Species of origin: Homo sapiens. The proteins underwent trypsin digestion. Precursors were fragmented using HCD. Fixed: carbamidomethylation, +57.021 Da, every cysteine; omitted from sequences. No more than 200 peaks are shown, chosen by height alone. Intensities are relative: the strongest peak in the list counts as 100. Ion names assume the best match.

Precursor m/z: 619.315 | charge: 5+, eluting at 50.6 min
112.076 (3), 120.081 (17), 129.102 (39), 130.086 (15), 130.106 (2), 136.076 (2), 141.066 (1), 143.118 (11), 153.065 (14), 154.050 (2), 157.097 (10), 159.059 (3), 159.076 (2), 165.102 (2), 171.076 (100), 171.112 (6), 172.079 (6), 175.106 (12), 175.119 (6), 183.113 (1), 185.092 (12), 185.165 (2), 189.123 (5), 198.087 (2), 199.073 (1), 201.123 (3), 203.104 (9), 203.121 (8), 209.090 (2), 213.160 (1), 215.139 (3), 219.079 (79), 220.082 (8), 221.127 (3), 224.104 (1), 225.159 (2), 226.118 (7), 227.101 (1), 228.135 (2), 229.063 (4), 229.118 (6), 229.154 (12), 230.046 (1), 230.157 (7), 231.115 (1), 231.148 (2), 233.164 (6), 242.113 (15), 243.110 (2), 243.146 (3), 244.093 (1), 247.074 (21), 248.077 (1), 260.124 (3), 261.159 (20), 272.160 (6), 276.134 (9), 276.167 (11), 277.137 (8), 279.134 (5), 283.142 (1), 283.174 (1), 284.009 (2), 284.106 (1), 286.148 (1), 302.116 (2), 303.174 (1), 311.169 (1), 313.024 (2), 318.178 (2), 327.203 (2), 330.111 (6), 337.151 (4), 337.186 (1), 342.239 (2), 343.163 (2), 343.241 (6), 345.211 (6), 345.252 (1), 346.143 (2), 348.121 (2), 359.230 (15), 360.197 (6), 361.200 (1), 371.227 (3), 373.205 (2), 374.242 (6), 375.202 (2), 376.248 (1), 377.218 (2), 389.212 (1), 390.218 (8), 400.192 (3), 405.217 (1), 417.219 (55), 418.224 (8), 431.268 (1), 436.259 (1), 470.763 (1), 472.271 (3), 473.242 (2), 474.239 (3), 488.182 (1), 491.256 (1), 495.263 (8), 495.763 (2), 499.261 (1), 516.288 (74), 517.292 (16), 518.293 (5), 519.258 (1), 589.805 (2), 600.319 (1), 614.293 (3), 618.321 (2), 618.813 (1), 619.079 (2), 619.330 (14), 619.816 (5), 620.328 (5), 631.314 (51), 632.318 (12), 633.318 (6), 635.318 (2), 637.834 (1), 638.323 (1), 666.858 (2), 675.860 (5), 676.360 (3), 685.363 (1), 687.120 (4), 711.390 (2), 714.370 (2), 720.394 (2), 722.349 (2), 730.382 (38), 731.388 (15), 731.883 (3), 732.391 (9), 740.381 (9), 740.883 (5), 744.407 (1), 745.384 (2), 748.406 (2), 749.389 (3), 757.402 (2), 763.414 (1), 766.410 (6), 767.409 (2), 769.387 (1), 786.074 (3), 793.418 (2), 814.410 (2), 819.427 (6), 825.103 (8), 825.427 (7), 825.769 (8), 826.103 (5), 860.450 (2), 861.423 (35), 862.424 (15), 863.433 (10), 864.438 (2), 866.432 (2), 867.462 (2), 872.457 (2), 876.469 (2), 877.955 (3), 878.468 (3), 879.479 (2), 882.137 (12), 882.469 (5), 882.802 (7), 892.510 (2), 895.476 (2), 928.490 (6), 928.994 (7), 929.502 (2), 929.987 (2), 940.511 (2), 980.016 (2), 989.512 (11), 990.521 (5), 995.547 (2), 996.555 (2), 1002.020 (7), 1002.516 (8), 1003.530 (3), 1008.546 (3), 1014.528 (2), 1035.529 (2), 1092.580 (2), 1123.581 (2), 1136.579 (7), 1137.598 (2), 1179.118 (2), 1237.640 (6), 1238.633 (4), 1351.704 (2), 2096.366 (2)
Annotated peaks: 175.12 y1 +R, 303.17 y2 +Q, 360.20 y3 +G, 417.22 y4 +G, 516.29 y5 +V, 631.31 y6 +D, 730.38 y7 +V, 861.42 y8 +M, 989.51 y9 +K, 495.26 y9²⁺, 1136.58 y10 +F, 1237.64 y11 +T, 675.86 y12²⁺ +L, 740.38 y13²⁺ +E, 877.96 y15²⁺ +FK, 928.49 y16²⁺ +T, 1002.02 y17²⁺ +F, 1123.58 y19²⁺ +N(+0.98)K, 749.39 y19³⁺, 825.43 y21³⁺ +VE, 882.14 y23³⁺ +GI, 247.07 b2 +DM, 348.12 b3 +T, 286.15 y2-NH3, 400.19 y4-NH3, 499.26 y5-NH3, 614.29 y6-NH3, 666.86 y12-H2O²⁺, 229.06 b2-H2O, 330.11 b3-H2O, 488.18 b5-H2O, 219.08 a2, 129.10 internal VG-CO, 141.07 internal TG-H2O, 143.12 internal GI-CO, 157.10 internal VG, 159.08 internal TG, 171.11 internal GI, 175.11 internal TT-CO, 185.09 internal TT-H2O, 185.17 internal IV-CO, 201.12 internal VE-CO, 203.10 internal TT, 203.12 internal MV-CO, 213.16 internal IV, 215.14 internal LT, 229.12 internal VE, 231.12 internal MV, 242.11 internal TTG-H2O, 243.11 internal GGQ, 260.12 internal TTG, 272.16 internal TGI, 346.14 internal MVD, 371.23 internal KEL, 373.21 internal TTGI, 377.22 internal KFT, 474.24 internal KMVD, 518.29 internal FKEL, 120.08 imm(F), 130.11 internal VG-CO isotope, 220.08 a2 isotope, 248.08 b2 isotope, 361.20 y3 isotope, 418.22 y4 isotope, 495.76 y9²⁺ isotope, 517.29 y5 isotope, 632.32 y6 isotope, 633.32 y6 2nd isotope, 676.36 y12²⁺ isotope, 731.39 y7 isotope, 732.39 y7 2nd isotope, 740.88 y13²⁺ isotope, 862.42 y8 isotope, 863.43 y8 2nd isotope, 864.44 y8 3rd isotope, 882.47 y23³⁺ isotope, 882.80 y23³⁺ 2nd isotope, 928.99 y16²⁺ isotope, 929.50 y16²⁺ 2nd isotope, 990.52 y9 isotope, 1002.52 y17²⁺ isotope, 1238.63 y11 isotope
Likeliest peptide: DMTTGIVEN(+0.98)KFTFKELTFKMVDVGGQR
ID confidence: probable, 95%
Formula: C137H218N34O43S2
Share of listed intensity explained: 62%
Cleavages seen: 21 of 26
From protein: Guanine nucleotide-binding protein G(z) subunit alpha (GNAZ, P19086)
Order not shown by the fragments: D1-M2, G5-I6, V7-E8, N9-K10, F13-K14